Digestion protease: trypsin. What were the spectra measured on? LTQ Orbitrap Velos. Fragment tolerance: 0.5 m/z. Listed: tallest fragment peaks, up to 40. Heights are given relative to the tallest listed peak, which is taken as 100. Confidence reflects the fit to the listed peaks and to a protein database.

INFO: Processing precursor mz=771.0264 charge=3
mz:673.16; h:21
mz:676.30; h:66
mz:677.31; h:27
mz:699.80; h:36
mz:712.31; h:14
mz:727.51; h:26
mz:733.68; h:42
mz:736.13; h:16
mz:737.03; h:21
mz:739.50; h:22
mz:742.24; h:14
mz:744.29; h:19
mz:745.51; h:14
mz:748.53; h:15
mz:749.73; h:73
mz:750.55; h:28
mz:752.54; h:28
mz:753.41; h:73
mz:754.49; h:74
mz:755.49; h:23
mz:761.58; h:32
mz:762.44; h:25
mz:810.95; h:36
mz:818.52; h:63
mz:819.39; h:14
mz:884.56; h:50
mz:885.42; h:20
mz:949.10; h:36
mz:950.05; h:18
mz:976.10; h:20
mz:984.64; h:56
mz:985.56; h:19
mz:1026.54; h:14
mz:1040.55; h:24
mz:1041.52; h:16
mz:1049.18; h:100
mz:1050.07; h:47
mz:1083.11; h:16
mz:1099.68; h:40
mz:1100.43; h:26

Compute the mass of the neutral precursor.
M = (m/z − 1.00728) × 3 = 2310.057 Da.

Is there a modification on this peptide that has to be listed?
Yes. Modification(s): oxidation on M15.

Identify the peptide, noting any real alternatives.
ITEAEFLWQHHQDPM[+15.9949]AVDK
Match confidence: very high, 99%
Could also be: n/a

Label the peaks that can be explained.
676.30: y6
677.31: y6 isotope
699.80: y17+++
733.68: y18+++
754.49: y12++
810.95: y13++
818.52: b13++
884.56: y14++
949.10: y15++
984.64: y16++
1049.18: y17++
1083.11: b18++
1099.68: y18++

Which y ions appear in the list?
y6, y12, y13, y14, y15, y16, y17 and y18.

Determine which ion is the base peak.
The ion y17++ accounts for m/z 1049.18: the last 17 residues (EAEFLWQHHQDPMAVDK), charge 2+.

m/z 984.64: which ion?
The peak at m/z 984.64 is y16++: the last 16 residues (AEFLWQHHQDPMAVDK), charge 2+.